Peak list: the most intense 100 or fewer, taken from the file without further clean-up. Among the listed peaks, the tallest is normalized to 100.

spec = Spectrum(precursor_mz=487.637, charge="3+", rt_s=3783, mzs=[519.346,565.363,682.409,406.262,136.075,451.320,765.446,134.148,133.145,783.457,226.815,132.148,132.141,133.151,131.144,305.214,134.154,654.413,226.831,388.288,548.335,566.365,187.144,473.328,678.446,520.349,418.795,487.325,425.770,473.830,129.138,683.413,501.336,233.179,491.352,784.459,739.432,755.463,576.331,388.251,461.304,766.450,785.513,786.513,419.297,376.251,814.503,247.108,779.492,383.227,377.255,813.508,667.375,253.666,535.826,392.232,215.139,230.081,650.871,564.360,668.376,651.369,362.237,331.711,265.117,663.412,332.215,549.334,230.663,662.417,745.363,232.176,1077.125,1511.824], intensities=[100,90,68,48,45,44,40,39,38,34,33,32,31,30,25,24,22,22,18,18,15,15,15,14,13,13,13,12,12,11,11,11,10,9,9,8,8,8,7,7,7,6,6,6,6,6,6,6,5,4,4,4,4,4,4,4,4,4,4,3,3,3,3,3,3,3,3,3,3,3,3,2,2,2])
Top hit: [+304.2071]-TLYTLNK[+304.2071]
Confidence in the match: very high
Next best: none in contention
Modified residues: a TMTpro tag on the N-terminus and a TMTpro tag on K7
Elemental formula: C55[13C]14H115N11[15N]4O18
Monoisotopic mass: 1459.8896 Da
Explained intensity: 77%
Backbone bonds with an ion: 6 of 6
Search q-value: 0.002
Source protein: D-alanyl-D-alanine carboxypeptidase (Bd0816, Q6MPN2)
Organism: Bdellovibrio bacteriovorus
Neutral mass: 1459.889 Da
Assigned peaks:
y1 +K[+304.2071]: 451.320
y2 +N: 565.363
y3 +L: 678.446
y4 +T: 779.492
b1 +[+304.2071]-T: 406.262
b2 +L: 519.346
b3 +Y: 682.409
b4 +T: 783.457
y2-NH3: 548.335
b2-H2O: 501.336
b4-H2O: 765.446
a2: 491.352
a3: 654.413
a4: 755.463
internal TL-CO: 187.144
internal TL: 215.139
internal YT-H2O: 247.108
internal YT: 265.117
imm(Y): 136.075
intact tag: 305.214
tag reporter: 129.138
tag reporter: 131.144
tag reporter: 132.141
tag reporter: 132.148
tag reporter: 133.145
tag reporter: 133.151
tag reporter: 134.148
tag reporter: 134.154
b2 13C: 520.349
y2-NH3 13C: 549.334
y2 13C: 566.365
b3 13C: 683.413
b4-H2O 13C: 766.450
b4 13C: 784.459

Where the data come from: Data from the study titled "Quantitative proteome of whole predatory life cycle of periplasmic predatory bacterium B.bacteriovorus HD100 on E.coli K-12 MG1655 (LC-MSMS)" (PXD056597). Species sampled: Bdellovibrio bacteriovorus HD100. Cleaved with trypsin. Spectra were acquired on Orbitrap Fusion Lumos.